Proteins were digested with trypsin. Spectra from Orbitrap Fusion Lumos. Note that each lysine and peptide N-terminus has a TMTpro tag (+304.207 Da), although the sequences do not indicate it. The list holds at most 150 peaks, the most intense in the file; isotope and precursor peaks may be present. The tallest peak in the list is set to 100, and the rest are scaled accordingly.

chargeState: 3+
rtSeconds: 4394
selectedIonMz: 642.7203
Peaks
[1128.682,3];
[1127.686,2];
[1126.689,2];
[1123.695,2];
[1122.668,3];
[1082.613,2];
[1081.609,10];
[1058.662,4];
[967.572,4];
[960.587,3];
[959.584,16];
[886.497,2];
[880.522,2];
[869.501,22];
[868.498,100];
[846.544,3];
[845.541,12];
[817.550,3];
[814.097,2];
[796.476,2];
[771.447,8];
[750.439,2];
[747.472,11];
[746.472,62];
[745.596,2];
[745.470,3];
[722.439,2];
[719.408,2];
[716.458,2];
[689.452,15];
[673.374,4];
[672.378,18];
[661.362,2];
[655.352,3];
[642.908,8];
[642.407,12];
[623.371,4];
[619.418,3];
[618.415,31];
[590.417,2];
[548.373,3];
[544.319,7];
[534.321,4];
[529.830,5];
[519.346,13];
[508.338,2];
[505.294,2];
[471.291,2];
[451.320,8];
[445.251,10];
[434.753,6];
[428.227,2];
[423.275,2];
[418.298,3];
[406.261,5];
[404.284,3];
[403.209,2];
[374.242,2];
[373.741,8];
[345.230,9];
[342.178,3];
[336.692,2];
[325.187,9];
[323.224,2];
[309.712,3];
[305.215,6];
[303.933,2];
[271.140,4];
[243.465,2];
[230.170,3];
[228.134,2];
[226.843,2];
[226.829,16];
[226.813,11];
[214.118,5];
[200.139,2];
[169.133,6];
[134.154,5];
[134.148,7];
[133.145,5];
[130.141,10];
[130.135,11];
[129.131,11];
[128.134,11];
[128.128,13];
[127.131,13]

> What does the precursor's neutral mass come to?
In daltons, 1925.139, from (m/z − 1.00728) × 3.

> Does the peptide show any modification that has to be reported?
No, none.

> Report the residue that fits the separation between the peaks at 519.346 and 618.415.
Here the gap is 99.069, a match for valine (V) with its residue mass of 99.068.

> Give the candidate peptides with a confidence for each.
TLVAGVNVPVQVGGGVR
Chance of being right: 99%

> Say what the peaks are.
  445.25 y5
  544.32 y6
  672.38 y7
  336.69 y7++
  771.45 y8
  868.50 y9
  434.75 y9++
  967.57 y10
  1081.61 y11
  406.26 b1
  519.35 b2
  618.42 b3
  689.45 b4
  746.47 b5
  845.54 b6
  959.58 b7
  428.23 y5-NH3
  655.35 y7-NH3
  590.42 a3
  817.55 a6
  200.14 int(VQ-CO)
  214.12 int(VN)
  228.13 int(VQ)
  271.14 int(GVN)
  325.19 int(PVQ)
  342.18 int(AGVN)
  305.22 whole tag
  127.13 tag reporter
  128.13 tag reporter
  128.13 tag reporter
  129.13 tag reporter
  130.14 tag reporter
  130.14 tag reporter
  133.15 tag reporter
  134.15 tag reporter
  134.15 tag reporter
  619.42 b3 iso1
  747.47 b5 iso1
  846.54 b6 iso1
  869.50 y9 iso1
  960.59 b7 iso1
  1082.61 y11 iso1

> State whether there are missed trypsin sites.
No site was missed.

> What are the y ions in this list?
y5, y6, y7, y8, y9, y10 and y11.

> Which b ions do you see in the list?
b1, b2, b3, b4, b5, b6 and b7.